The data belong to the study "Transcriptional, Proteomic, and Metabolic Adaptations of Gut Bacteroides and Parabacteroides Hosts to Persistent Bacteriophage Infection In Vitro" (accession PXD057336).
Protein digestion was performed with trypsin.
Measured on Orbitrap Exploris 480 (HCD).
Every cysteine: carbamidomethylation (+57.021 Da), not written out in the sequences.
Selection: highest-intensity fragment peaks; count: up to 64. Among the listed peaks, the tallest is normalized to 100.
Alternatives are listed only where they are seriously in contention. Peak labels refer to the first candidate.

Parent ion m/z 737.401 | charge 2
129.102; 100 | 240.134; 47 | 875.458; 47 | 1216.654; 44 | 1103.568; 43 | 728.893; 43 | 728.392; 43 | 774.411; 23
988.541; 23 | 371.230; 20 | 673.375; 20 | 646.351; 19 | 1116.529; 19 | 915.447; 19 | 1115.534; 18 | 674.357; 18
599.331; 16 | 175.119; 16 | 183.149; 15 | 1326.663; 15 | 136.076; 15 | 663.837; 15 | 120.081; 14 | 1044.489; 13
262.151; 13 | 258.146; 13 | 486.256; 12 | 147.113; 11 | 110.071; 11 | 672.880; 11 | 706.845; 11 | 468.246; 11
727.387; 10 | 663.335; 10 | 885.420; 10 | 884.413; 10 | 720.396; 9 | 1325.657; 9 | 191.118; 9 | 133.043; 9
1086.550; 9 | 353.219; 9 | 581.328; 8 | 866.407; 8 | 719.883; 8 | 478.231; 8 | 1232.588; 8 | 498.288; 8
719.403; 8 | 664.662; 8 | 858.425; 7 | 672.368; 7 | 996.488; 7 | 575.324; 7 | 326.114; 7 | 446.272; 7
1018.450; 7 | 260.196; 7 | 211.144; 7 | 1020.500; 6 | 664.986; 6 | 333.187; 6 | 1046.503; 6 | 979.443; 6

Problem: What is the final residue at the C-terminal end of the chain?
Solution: That is arginine (R).

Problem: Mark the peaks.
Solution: 240.134 (b2-H2O), 875.458 (y8), 1216.654 (y11), 1103.568 (y10), 728.893 (precursor-NH3^2), 728.392 (precursor-H2O^2), 774.411 (y7), 988.541 (y9), 371.230 (b3), 646.351 (y6), 175.119 (y1), 262.151 (y2), 258.146 (b2), 486.256 (b4), 672.880 (y12^2), 468.246 (b4-H2O), 1086.550 (y10-NH3), 353.219 (b3-H2O), 581.328 (b5-H2O), 858.425 (y8-NH3), 446.272 (y4), 333.187 (y3)

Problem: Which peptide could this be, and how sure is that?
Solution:
* EKLDLTQAELASR, confident, 99%

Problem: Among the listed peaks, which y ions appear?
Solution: y1, y2, y3, y4, y6, y7, y8, y9, y10, y11 and y12.